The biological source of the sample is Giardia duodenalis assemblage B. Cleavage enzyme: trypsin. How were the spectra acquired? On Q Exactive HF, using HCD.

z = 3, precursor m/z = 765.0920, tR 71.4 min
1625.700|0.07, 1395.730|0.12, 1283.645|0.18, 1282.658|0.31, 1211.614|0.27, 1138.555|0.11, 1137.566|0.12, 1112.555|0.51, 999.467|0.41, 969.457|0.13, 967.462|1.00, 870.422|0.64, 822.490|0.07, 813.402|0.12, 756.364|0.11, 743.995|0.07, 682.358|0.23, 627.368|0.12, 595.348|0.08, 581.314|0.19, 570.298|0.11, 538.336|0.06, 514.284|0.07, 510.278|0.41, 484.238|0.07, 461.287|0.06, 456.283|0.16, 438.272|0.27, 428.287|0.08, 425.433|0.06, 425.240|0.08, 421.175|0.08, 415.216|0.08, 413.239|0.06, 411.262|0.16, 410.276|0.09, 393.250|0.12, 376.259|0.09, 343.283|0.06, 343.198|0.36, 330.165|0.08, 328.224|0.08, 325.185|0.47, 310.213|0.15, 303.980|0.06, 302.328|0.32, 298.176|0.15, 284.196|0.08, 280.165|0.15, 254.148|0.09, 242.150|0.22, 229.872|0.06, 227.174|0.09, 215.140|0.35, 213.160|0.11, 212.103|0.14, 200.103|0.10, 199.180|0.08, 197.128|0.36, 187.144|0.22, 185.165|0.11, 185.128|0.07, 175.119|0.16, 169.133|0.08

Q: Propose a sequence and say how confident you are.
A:
* GALTLIVETIAVLEGMTAPTHR (prob. 99%)

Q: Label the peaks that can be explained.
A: 175.119 = y1, 510.278 = y4, 581.314 = y5, 682.358 = y6, 813.402 = y7, 870.422 = y8, 999.467 = y9, 1112.555 = y10, 1211.614 = y11, 1282.658 = y12, 1395.730 = y13, 242.150 = b3, 343.198 = b4, 456.283 = b5, 325.185 = b4-H2O, 438.272 = b5-H2O, 428.287 = a5, 185.128 = int. AL, 185.165 = int. IV-CO, 187.144 = int. LT-CO, 197.128 = int. LT-H2O, 199.180 = int. LI-CO, 213.160 = int. IV, 215.140 = int. LT, 227.174 = int. LI, 284.196 = int. IAV, 310.213 = int. LTL-H2O, 328.224 = int. LTL, 330.165 = int. VET, 413.239 = int. AVLE, 415.216 = int. ETIA